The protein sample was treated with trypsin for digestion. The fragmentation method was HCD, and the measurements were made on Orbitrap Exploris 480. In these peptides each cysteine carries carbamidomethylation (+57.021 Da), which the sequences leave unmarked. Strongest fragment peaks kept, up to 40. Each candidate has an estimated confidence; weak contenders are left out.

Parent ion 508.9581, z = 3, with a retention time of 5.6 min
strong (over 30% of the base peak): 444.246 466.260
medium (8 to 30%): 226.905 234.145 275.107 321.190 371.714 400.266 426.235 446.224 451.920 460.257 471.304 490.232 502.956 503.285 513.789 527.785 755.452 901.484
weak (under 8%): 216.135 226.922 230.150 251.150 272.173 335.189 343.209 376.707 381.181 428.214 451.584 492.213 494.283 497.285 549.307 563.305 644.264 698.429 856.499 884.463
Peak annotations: nothing assigned
Proposed sequence: unidentified
Observed mass: 1523.852 Da